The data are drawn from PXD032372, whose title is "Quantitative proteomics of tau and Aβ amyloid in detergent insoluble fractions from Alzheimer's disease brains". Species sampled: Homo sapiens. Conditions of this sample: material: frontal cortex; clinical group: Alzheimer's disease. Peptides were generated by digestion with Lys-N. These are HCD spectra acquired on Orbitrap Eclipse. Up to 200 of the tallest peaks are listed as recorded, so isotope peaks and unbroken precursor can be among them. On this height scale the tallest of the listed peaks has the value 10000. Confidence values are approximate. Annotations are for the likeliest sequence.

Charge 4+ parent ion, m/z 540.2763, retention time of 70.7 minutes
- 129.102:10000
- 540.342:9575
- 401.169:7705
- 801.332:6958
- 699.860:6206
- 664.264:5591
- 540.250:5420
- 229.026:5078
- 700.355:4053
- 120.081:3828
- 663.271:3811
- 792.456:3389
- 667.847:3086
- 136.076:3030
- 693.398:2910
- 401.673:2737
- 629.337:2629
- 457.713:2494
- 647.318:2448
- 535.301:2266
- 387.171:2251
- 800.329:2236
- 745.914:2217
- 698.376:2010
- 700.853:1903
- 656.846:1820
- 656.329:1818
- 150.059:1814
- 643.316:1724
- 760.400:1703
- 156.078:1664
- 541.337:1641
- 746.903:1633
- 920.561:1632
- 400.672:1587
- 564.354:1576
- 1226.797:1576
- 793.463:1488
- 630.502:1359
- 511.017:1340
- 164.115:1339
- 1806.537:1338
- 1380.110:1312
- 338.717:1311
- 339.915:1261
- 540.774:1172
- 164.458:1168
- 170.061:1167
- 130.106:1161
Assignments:
  564.354 y4
  693.398 y5
  792.456 y6
  920.561 y7
  656.329 y10^2+
  699.860 y11^2+
  647.318 b6
  760.400 b7
  136.076 immonium Y
  793.463 y6 isotope
Possible identities:
1. KASWSSLSM[Oxidation]DEKVELYRI, probability 90%
Mods: oxidation on M9
Mass error: -0.7 ppm
Intensity explained: 19%
Bond coverage: 7 of 17
Measured neutral mass: 2157.076 Da
Residues whose order the peaks leave open: K1-S6, M9-E11, L15-I18